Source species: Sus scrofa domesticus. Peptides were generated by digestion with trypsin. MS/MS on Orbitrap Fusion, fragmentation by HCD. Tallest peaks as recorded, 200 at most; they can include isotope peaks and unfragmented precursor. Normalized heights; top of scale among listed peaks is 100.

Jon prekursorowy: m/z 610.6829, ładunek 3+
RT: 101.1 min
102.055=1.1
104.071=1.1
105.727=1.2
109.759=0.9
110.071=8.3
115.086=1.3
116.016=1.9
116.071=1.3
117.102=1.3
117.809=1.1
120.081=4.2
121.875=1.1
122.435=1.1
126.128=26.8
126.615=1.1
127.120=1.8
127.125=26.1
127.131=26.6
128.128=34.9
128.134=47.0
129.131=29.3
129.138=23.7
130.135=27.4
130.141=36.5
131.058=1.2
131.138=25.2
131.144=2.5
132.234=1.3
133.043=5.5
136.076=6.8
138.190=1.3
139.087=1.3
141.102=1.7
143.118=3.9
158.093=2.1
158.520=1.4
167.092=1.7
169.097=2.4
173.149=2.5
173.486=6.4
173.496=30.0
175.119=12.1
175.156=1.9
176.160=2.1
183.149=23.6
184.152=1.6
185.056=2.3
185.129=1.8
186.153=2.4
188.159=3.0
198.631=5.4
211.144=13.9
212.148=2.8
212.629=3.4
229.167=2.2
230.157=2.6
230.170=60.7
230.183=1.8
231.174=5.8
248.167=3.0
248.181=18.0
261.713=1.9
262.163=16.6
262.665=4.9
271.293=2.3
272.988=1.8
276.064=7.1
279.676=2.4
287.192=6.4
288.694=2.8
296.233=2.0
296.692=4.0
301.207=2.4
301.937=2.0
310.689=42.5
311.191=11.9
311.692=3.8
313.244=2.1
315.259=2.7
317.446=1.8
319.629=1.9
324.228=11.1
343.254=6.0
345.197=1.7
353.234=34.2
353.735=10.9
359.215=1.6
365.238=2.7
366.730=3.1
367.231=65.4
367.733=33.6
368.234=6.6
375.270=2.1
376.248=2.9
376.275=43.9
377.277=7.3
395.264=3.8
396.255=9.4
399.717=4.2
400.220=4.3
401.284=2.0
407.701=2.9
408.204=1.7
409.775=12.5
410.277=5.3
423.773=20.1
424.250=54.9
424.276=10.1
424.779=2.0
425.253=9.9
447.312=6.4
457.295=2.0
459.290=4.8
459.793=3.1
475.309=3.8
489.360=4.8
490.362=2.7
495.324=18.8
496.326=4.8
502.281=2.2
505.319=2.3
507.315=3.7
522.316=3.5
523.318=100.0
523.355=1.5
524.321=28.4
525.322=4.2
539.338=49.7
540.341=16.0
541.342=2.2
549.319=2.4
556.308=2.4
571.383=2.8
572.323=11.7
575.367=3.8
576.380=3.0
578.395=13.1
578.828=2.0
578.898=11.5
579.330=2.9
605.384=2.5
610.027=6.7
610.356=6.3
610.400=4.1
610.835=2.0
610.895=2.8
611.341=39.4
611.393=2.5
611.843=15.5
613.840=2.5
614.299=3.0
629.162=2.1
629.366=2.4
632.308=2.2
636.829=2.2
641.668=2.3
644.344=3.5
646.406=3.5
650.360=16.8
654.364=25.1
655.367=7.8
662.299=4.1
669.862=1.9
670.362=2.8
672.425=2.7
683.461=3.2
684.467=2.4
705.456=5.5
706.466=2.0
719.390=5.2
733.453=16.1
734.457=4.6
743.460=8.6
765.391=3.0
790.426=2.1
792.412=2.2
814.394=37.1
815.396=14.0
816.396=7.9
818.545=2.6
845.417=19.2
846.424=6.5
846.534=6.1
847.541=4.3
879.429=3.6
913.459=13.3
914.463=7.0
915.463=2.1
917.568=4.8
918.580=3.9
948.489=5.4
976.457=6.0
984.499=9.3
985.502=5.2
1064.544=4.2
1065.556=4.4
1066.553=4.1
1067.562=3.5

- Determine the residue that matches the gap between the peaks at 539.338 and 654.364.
  Gap of 115.026 observed, consistent with residue mass 115.027 for aspartate (D).

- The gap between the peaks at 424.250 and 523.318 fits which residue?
  Spacing 99.068 -> valine (V), residue mass 99.068.

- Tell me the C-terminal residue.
  Lysine, K.

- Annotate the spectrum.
  110.071: imm. H | 126.128: tag reporter | 127.120: tag reporter | 127.125: tag reporter | 127.131: tag reporter | 128.128: tag reporter | 128.134: tag reporter | 129.131: tag reporter | 129.138: tag reporter | 130.135: tag reporter | 130.141: tag reporter | 131.138: tag reporter | 131.144: tag reporter | 133.043: imm. C(cam) | 136.076: imm. Y | 183.149: internal-PL-CO | 184.152: internal-PL-CO isotope | 185.129: internal-LA | 211.144: internal-PL | 212.148: internal-PL isotope | 212.629: b2^2+ | 230.170: cleaved tag | 231.174: cleaved tag isotope | 262.163: b3^2+ | 262.665: b3^2+ isotope | 276.064: internal-C[Carbamidomethyl]D | 287.192: b1 | 310.689: b4^2+ | 311.191: b4^2+ isotope | 311.692: b4^2+ 2nd isotope | 324.228: internal-PLL | 367.231: b5^2+ | 367.733: b5^2+ isotope | 368.234: b5^2+ 2nd isotope | 376.275: y1 | 377.277: y1 isotope | 395.264: internal-PLLA | 396.255: a2 | 407.701: y4^2+ | 408.204: y4^2+ isotope | 423.773: b6^2+ | 424.250: b2 | 424.276: b6^2+ isotope | 424.779: b6^2+ 2nd isotope | 425.253: b2 isotope | 459.290: b7^2+ | 459.793: b7^2+ isotope | 495.324: a3 | 496.326: a3 isotope | 522.316: y2-NH3 | 523.318: b3 | 524.321: b3 isotope | 525.322: b3 2nd isotope | 539.338: y2 | 540.341: y2 isotope | 541.342: y2 2nd isotope | 654.364: y3 | 655.367: y3 isotope | 705.456: a5 | 706.466: a5 isotope | 733.453: b5 | 734.457: b5 isotope | 814.394: y4 | 815.396: y4 isotope | 816.396: y4 2nd isotope | 818.545: a6 | 846.534: b6 | 847.541: b6 isotope | 913.459: y5 | 914.463: y5 isotope | 915.463: y5 2nd isotope | 917.568: b7 | 918.580: b7 isotope | 984.499: y6 | 985.502: y6 isotope

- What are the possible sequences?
  [TMT6plex]-GHVPLLAVC[Carbamidomethyl]DYK[TMT6plex] - 0.99

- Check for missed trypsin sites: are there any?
  No site was missed.